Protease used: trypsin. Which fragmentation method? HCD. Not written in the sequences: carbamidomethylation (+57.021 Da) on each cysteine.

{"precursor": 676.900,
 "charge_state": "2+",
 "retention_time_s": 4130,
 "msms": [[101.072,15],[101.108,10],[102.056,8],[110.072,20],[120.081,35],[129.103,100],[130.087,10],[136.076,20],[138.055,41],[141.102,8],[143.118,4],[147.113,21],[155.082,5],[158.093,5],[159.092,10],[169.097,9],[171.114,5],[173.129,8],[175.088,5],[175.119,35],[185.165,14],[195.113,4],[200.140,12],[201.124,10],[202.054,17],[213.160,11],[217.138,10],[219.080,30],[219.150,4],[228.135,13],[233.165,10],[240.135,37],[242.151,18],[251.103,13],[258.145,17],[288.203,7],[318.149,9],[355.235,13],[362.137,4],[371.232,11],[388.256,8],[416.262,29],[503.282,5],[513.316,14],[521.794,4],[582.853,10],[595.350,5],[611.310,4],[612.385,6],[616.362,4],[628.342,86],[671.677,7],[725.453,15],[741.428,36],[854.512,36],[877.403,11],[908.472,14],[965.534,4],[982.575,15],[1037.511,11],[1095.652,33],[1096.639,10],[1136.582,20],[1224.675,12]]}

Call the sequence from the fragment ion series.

Precursor m/z = 676.900, charge = 2+, neutral mass = 1351.785 Da.

From a start of water plus a proton (19.018), the y ions read from the C-terminal end:
y1 175.119: +156.101 = R
y2 288.203: +113.084 = L/I
y3 416.262: +128.059 = Q
y5 628.342: +212.080 = a gap, perhaps D + P
y6 741.428: +113.086 = L/I
y7 854.512: +113.084 = L/I
y8 982.575: +128.063 = Q
y9 1095.652: +113.077 = L/I
From: last y ion; to: whole peptide (MH+); difference: 257.14 = a gap, perhaps E + K, or R + T

b ladder as read from the N-terminus, with a proton (1.007) as the base:
b2 258.145: +257.138 = a gap, perhaps E + K, or R + T
b3 371.232: +113.087 = L/I
b(n) 725.453: +354.221 = an unresolved gap

Putting the steps together: [257.138 Da]LQLL[212.080 Da]QLR. This is not a full sequence. L = Leu or Ile.

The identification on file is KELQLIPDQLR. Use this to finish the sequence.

257.138 Da is KE, whose residues add up to 257.138.
212.080 Da is PD, whose residues add up to 212.080.
Peptide mass: 1351.782 Da (calculated).

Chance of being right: 99%
Peaks accounted for:
m/z 175.119: y1 +R
m/z 288.203: y2 +L
m/z 416.262: y3 +Q
m/z 628.342: y5 +PD
m/z 741.428: y6 +I
m/z 854.512: y7 +L
m/z 982.575: y8 +Q
m/z 1095.652: y9 +L
m/z 258.145: b2 +KE
m/z 371.232: b3 +L
m/z 725.453: b6 +QLI
m/z 158.093: y1-NH3
m/z 611.310: y5-NH3
m/z 965.534: y8-NH3
m/z 240.135: b2-H2O
m/z 595.350: b5-NH3
m/z 101.108: a1
m/z 355.235: int. LQL
m/z 101.072: Imm-Q
m/z 102.056: Imm-E